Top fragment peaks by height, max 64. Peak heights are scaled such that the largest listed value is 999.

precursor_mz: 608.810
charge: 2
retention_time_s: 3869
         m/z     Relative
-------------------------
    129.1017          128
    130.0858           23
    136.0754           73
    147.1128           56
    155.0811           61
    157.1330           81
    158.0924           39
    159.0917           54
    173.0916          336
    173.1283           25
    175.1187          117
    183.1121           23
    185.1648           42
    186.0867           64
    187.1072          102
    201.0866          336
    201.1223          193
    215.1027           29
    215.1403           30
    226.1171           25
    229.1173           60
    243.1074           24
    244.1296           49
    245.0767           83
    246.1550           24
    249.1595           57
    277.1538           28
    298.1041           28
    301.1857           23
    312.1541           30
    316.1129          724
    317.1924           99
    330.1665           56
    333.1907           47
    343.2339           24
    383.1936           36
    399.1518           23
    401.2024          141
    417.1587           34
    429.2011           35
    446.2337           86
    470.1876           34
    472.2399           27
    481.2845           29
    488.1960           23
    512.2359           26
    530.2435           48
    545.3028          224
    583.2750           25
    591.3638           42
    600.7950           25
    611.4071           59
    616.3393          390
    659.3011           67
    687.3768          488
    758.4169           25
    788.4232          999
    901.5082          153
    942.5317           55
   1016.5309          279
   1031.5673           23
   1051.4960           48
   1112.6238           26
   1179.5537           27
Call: AEDITAAVEAAR (0.99)
Theoretical neutral mass: 1215.6095 Da
Bonds covered: 10 of 11
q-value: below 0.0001
Species: Cricetulus griseus
Order not fixed by the main ion series: A1-E2
Assigned peaks: 158.0924 = y1-17 | 173.0916 = a2 | 175.1187 = y1 | 201.0866 = b2 | 201.1223 = int(DI-28) | 215.1403 = int(IT) | 226.1171 = int(TAA-18) | 229.1173 = int(DI) | 244.1296 = int(TAA) | 245.0767 = int(ED) | 246.1550 = y2 | 298.1041 = b3-18 | 312.1541 = int(DIT-18) | 316.1129 = b3 | 317.1924 = y3 | 330.1665 = int(DIT) | 401.2024 = a4 | 429.2011 = b4 | 446.2337 = y4 | 512.2359 = b5-18 | 530.2435 = b5 | 545.3028 = y5 | 583.2750 = b6-18 | 616.3393 = y6 | 687.3768 = y7 | 788.4232 = y8 | 901.5082 = y9 | 1016.5309 = y10

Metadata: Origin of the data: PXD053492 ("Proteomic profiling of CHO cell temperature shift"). Organism(s): Cricetulus griseus. Sample details: strain: CHO-K1 (monoclonal antibody producing); material: cells; medium: SFM-II; treatment: temperature shift to 31 °C. Peptides were generated by digestion with trypsin. The spectra come from Orbitrap Eclipse, and fragmentation was by HCD.